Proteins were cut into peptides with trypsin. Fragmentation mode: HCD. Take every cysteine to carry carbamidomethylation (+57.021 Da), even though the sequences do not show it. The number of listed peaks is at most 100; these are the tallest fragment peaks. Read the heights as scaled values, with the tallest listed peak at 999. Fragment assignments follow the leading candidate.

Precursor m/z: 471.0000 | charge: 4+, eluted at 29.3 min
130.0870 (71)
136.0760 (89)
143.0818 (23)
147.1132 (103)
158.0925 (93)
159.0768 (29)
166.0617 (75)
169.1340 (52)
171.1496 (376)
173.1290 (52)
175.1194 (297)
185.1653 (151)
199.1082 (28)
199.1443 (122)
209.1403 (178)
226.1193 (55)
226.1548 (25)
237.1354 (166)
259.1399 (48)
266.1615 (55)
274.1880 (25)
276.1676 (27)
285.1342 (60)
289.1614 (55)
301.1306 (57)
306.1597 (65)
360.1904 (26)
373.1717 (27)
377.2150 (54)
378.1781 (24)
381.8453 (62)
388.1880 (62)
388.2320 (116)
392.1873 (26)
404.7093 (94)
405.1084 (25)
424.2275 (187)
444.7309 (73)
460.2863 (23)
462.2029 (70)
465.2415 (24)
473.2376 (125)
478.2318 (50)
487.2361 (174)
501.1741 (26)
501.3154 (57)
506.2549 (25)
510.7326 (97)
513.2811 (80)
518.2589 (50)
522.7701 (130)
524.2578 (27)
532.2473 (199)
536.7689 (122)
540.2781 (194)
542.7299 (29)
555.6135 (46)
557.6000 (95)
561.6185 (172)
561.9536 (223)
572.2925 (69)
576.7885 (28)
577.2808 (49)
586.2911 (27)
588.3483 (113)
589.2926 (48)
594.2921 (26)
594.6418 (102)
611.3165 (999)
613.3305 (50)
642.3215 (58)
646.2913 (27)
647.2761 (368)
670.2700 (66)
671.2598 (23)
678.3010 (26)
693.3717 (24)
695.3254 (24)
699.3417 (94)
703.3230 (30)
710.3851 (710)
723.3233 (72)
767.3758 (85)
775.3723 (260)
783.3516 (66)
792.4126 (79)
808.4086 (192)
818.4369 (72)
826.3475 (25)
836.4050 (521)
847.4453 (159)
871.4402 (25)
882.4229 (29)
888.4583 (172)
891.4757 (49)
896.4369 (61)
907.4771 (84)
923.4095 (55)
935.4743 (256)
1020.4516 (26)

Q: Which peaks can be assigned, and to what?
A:
175.1194,y1+ +R
276.1676,y2+ +T
377.2150,y3+ +T
540.2781,y4+ +Y
611.3165,y5+ +A
306.1597,y5++
710.3851,y6+ +V
847.4453,y7+ +H
424.2275,y7++
561.6185,y14+++
594.6418,y15+++ +V
199.1443,b2+ +VV
158.0925,y1-NH3+
259.1399,y2-NH3+
360.1904,y3-NH3+
594.2921,y5-NH3+
576.7885,y10-H2O++
171.1496,a2+
513.2811,int. IQRD
136.0760,Y immonium
561.9536,y14+++ M+1

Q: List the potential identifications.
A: VVIQRDEGHHVAYTTR (prob. 0.99)

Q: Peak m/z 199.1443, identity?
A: m/z 199.1443 is assigned as b2+, that is, the first 2 residues (VV), charge 1+.

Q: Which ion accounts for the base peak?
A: Peak at m/z 611.3165, assigned y5+: the last 5 residues (AYTTR), charge 1+.

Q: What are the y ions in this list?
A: y1, y2, y3, y4, y5, y6, y7, y14 and y15.